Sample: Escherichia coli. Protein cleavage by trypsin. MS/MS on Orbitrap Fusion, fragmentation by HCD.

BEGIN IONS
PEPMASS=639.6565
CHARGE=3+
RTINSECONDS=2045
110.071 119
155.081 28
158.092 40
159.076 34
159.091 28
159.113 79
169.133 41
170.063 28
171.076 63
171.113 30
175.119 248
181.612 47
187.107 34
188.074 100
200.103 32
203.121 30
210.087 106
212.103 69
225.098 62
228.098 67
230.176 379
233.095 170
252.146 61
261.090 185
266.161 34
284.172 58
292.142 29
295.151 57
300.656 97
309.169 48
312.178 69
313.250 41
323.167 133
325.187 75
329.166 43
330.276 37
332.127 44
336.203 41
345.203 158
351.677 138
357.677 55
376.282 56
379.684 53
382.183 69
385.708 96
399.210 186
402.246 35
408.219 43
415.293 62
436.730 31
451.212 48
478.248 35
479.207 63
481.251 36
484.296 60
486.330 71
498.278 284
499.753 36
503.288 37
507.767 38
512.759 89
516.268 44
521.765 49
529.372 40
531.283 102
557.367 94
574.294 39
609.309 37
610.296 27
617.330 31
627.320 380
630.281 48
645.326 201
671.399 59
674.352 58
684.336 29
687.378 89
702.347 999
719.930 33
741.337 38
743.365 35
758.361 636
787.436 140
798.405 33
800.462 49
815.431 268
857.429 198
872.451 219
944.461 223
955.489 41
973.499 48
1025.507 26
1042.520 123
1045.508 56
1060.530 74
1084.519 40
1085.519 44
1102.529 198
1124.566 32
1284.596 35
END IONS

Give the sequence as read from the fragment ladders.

At charge 3+, a precursor m/z of 639.6565 gives a neutral mass of 1915.948 Da.

y ladder from the C-terminus, baseline water + proton = 19.018:
y1 175.119: +156.101 = R
y2 312.178: +137.059 = H
y3 399.210: +87.032 = S
y4 498.278: +99.068 = V
y5 627.320: +129.042 = E
y6 758.361: +131.041 = M
y7 857.429: +99.068 = V
y8 944.461: +87.032 = S
y9 1045.508: +101.047 = T
y10 1102.529: +57.021 = G
From the last y ion up to MH+: 814.43 = an unassigned stretch

In the b series, reading runs from the N-terminus and begins at a proton (1.007):
b2 531.283: +530.276 = maybe D + W, after taking off the terminal +229.16; order not shown
b3 645.326: +114.043 = N
b4 702.347: +57.021 = G
b5 815.431: +113.084 = L/I
b6 872.451: +57.020 = G
b7 973.499: +101.048 = T
b8 1060.530: +87.031 = S

Putting the steps together: [530.276 Da]NGLGTSVMEVSHR. This is not a full sequence. Read L as L or I.

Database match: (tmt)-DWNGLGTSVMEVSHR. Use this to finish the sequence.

- (tmt)-DW: calculated 530.269, observed 530.276
The peptide's calculated mass is 1915.941 Da.

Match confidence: secure, 99%
Labelled peaks: 175.119 y1 +R; 312.178 y2 +H; 399.210 y3 +S; 498.278 y4 +V; 627.320 y5 +E; 758.361 y6 +M; 379.684 y6(2+); 857.429 y7 +V; 944.461 y8 +S; 1045.508 y9 +T; 1102.529 y10 +G; 531.283 b2 +(tmt)-DW; 645.326 b3 +N; 702.347 b4 +G; 815.431 b5 +L; 872.451 b6 +G; 973.499 b7 +T; 1060.530 b8 +S; 158.092 y1-NH3; 295.151 y2-NH3; 382.183 y3-NH3; 481.251 y4-NH3; 609.309 y5-H2O; 610.296 y5-NH3; 741.337 y6-NH3; 1084.519 y10-H2O; 684.336 b4-H2O; 798.405 b5-NH3; 955.489 b7-H2O; 1042.520 b8-H2O; 617.330 a3; 787.436 a5; 159.076 int. GT; 159.113 int. SV-CO; 171.113 int. GL; 187.107 int. SV; 225.098 int. SH; 233.095 int. ME-CO; 261.090 int. ME; 110.071 imm. H; 159.091 imm. W; 1085.519 y10-H2O+i